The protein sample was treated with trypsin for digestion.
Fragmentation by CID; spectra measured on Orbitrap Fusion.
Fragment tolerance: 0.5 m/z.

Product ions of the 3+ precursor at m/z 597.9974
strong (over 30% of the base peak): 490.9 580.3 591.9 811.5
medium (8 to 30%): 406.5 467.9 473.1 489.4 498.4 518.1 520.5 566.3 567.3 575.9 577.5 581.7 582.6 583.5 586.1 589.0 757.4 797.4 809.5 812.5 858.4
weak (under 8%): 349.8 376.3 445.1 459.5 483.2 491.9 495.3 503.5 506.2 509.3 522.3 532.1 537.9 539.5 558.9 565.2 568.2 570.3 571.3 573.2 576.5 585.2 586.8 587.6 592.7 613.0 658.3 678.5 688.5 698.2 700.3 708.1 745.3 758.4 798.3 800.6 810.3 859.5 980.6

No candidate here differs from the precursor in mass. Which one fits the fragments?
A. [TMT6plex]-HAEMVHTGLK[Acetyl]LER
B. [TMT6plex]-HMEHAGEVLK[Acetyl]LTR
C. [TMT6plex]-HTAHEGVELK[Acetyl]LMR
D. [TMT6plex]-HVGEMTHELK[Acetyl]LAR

[TMT6plex]-HAEMVHTGLK[Acetyl]LER, listed as A. Match counts for b and y ions: 15 for A, 5 for B, 5 for C and 3 for D.

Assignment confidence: confident
Peak labels: 700.3 = y5; 757.4 = y6 +G; 858.4 = y7 +T; 498.4 = y8 2+ +H; 698.2 = b4; 797.4 = b5 +V; 467.9 = b6 2+ +H; 518.1 = b7 2+ +T; 688.5 = b10 2+ +GLK[Acetyl]; 809.5 = b12 2+ +LE; 489.4 = y8-H2O 2+; 591.9 = prec-H2O 3+; 758.4 = y6 iso1; 798.3 = b5 iso1; 859.5 = y7 iso1